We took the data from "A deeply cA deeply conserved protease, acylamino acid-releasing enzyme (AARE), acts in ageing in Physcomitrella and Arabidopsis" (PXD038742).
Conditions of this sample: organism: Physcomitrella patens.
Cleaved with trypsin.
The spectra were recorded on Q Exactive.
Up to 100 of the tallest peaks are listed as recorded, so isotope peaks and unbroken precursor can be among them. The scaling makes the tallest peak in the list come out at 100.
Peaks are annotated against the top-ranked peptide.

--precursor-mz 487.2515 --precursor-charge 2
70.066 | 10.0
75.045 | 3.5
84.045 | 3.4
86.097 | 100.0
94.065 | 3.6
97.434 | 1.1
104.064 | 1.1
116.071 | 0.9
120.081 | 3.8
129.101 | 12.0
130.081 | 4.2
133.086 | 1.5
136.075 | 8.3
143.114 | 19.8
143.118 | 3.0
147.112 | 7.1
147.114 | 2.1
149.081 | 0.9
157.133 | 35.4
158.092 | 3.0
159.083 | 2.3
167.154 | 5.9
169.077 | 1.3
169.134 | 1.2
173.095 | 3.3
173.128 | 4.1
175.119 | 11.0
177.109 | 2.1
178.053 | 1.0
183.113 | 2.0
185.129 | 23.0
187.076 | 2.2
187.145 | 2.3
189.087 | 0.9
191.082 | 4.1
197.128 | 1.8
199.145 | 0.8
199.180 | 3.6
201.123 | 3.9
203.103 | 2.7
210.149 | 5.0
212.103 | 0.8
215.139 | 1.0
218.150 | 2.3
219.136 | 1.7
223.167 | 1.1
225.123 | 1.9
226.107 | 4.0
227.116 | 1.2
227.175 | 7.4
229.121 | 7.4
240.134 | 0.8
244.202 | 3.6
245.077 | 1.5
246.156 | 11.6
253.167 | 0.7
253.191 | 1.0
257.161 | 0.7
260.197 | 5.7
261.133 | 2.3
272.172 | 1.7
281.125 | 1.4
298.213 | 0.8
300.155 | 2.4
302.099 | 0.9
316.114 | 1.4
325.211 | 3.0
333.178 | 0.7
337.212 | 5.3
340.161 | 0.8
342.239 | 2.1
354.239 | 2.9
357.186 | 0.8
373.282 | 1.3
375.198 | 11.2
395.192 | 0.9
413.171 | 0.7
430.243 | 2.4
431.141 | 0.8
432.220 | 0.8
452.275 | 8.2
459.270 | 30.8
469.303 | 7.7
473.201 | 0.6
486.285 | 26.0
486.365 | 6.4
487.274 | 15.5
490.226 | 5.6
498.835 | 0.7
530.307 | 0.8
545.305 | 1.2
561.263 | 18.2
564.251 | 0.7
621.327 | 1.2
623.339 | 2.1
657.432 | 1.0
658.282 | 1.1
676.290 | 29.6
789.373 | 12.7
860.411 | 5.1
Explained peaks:
- 175.119: y1 +R
- 246.156: y2 +A
- 375.198: y3 +E
- 490.226: y4 +D
- 561.263: y5 +A
- 676.290: y6 +D
- 789.373: y7 +I
- 395.192: y7²⁺
- 860.411: y8 +A
- 185.129: b2 +LA
- 298.213: b3 +I
- 158.092: y1-NH3
- 357.186: y3-H2O
- 473.201: y4-NH3
- 658.282: y6-H2O
- 157.133: a2
- 201.123: int ID-CO
- 229.121: int ID
- 245.077: int DE
- 300.155: int AID
- 302.099: int DAD
- 316.114: int ADE
- 431.141: int DADE
- 84.045: immonium E-H2O
- 86.097: immonium L/I
Match: LAIDADEAR
Probability: 99%
Molecular formula: C40H68N12O16
Precursor error: +0.8 ppm
Bond coverage: 8 of 8
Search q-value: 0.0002
Precursor neutral mass: 972.488 Da
Residues whose order the peaks leave open: none